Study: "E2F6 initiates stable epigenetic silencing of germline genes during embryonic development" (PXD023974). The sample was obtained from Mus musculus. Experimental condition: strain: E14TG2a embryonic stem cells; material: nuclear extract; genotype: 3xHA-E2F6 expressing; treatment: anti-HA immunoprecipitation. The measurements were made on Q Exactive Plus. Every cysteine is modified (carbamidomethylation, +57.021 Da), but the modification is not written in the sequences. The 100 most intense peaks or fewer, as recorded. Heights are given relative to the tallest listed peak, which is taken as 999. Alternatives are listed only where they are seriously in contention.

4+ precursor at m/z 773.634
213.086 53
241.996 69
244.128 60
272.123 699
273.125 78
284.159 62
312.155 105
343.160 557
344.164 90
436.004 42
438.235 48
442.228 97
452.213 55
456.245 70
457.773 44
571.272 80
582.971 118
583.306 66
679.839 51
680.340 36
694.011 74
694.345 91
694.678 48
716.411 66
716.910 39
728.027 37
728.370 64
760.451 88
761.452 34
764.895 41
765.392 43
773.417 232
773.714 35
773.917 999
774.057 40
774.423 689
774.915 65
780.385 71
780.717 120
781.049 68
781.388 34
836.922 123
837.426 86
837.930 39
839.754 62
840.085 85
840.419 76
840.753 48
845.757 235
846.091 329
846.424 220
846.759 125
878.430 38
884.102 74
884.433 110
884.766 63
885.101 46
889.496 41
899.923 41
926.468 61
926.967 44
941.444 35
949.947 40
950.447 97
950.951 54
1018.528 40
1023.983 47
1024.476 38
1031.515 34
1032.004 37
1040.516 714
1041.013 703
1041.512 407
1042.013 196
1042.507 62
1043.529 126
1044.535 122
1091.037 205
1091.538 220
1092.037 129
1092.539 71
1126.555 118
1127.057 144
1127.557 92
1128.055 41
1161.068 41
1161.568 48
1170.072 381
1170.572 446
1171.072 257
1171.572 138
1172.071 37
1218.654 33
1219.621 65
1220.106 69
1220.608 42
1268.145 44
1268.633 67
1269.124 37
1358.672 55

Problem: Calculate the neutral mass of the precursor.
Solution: The value is 3090.507 Da, the product of (m/z − 1.00728) and 4.

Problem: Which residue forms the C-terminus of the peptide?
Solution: R, arginine.

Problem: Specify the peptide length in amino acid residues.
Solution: Number of residues: 29.

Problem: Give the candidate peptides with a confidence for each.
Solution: [Acetyl]-SAAAVDPVSATPMTGSKEMSLEEPKKMTR [99%]

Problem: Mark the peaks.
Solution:
y6: 760.451
y7: 889.496
y8: 1018.528
y10: 1218.654
y16(2+): 926.468
y18(2+): 1040.516
y18(3+): 694.011
y19(2+): 1091.037
y20(2+): 1126.555
y21(2+): 1170.072
y21(3+): 780.385
y22(2+): 1219.621
y23(2+): 1268.145
y23(3+): 845.757
y24(3+): 884.102
b3: 272.123
b4: 343.160
b5: 442.228
y18-H2O(2+): 1031.515
y18-NH3(2+): 1032.004
y21-H2O(2+): 1161.068
a3: 244.128
int. DP: 213.086
int. PVS: 284.159
int. VDP: 312.155
int. PVSAT: 456.245
b3 13C: 273.125
b4 13C: 344.164
y18(3+) 13C: 694.345
y18(3+) 13C2: 694.678
y6 13C: 761.452
y21(3+) 13C: 780.717
y21(3+) 13C2: 781.049
y21(3+) 13C3: 781.388
y23(3+) 13C: 846.091
y23(3+) 13C2: 846.424
y23(3+) 13C3: 846.759
y24(3+) 13C: 884.433
y24(3+) 13C2: 884.766
y24(3+) 13C3: 885.101
y16(2+) 13C: 926.967
y18(2+) 13C: 1041.013
y18(2+) 13C2: 1041.512
y18(2+) 13C3: 1042.013
y19(2+) 13C: 1091.538
y19(2+) 13C2: 1092.037
y19(2+) 13C3: 1092.539
y20(2+) 13C: 1127.057
y20(2+) 13C2: 1127.557
y20(2+) 13C3: 1128.055
y21-H2O(2+) 13C: 1161.568
y21(2+) 13C: 1170.572
y21(2+) 13C2: 1171.072
y21(2+) 13C3: 1171.572
y22(2+) 13C: 1220.106
y22(2+) 13C2: 1220.608
y23(2+) 13C: 1268.633
y23(2+) 13C2: 1269.124

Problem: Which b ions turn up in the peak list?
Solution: b3, b4 and b5.

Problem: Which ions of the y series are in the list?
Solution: y6, y7, y8, y10, y16, y18, y19, y20, y21, y22, y23 and y24.

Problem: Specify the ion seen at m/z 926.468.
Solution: mz=926.468; ion=y16(2+); description=the last 16 residues (TGSKEMSLEEPKKMTR), charge 2+

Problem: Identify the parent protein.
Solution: Pre-mRNA-splicing factor SLU7 (Slu7, Q8BHJ9), residues 2 to 30.